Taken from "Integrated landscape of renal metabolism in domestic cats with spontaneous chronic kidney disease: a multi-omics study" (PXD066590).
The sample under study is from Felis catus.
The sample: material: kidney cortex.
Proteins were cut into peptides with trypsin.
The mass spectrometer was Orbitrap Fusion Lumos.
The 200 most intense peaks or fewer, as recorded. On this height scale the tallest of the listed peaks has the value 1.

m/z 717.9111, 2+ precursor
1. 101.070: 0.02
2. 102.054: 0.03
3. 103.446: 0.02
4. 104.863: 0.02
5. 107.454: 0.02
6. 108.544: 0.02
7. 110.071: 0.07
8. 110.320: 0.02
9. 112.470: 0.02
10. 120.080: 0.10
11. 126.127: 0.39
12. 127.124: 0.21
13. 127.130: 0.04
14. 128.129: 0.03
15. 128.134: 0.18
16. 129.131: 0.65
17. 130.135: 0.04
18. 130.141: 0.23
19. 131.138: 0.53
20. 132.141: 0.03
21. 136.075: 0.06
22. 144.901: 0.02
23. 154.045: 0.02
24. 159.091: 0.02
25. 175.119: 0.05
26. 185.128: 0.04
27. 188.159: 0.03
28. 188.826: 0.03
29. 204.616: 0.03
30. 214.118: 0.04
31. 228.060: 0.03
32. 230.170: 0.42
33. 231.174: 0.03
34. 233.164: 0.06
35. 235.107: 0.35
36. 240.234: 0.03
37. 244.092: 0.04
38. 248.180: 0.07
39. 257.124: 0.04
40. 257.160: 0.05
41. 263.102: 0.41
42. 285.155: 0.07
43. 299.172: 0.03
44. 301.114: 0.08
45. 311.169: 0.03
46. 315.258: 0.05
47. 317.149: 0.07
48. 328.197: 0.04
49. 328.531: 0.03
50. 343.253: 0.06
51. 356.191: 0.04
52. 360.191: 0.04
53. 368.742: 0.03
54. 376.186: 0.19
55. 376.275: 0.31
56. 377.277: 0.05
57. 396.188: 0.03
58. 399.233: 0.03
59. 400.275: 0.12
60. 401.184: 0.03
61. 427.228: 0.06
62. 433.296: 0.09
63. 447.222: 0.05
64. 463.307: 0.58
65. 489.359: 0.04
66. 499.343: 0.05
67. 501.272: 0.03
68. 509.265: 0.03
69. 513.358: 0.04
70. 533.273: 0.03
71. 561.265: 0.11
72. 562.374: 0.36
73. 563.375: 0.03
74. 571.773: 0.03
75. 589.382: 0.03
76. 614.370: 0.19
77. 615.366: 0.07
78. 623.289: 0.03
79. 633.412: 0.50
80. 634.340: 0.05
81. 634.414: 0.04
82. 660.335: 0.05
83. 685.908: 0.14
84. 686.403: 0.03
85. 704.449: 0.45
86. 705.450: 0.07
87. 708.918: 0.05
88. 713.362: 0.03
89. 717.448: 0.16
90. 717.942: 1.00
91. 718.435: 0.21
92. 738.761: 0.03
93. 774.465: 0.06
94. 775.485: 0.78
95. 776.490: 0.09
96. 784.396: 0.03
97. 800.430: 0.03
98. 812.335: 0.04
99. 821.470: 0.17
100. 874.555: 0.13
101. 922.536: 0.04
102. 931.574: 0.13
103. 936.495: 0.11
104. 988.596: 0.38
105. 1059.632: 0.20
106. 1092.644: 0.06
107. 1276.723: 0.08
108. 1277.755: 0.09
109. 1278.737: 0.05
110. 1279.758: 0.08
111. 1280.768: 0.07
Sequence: DFLAGGVAAAVSK(tmt)
Probability correct: 0.99
Mods: a TMT 6/10/11-plex tag on K13; Calculated monoisotopic mass: 1433.8081 Da; Mass error: -0.3 ppm; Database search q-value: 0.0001; Source protein: ADP/ATP translocase (SLC25A4, A0ABI7X1I6); Taxon: Felis catus; Neutral mass: 1433.808 Da; Order not shown by the fragments: D1-F2
Interpreted peaks: 120.080 [immonium F]; 126.127 [reporter]; 127.124 [reporter]; 127.130 [reporter]; 128.129 [reporter]; 128.134 [reporter]; 129.131 [reporter]; 130.135 [reporter]; 130.141 [reporter]; 131.138 [reporter]; 132.141 [reporter isotope]; 185.128 [LA internal]; 214.118 [GGV internal]; 230.170 [tag ion]; 231.174 [tag ion isotope]; 235.107 [a2+]; 263.102 [b2+]; 285.155 [AGGV internal]; 299.172 [LAGG internal]; 376.186 [b3+]; 376.275 [y1+]; 377.277 [y1+ isotope]; 447.222 [b4+]; 463.307 [y2+]; 533.273 [a6+]; 561.265 [b6+]; 562.374 [y3+]; 563.375 [y3+ isotope]; 633.412 [y4+]; 634.414 [y4+ isotope]; 660.335 [b7+]; 704.449 [y5+]; 705.450 [y5+ isotope]; 713.362 [b8-H2O+]; 775.485 [y6+]; 776.490 [y6+ isotope]; 784.396 [b9-H2O+]; 874.555 [y7+]; 931.574 [y8+]; 988.596 [y9+]; 1059.632 [y10+]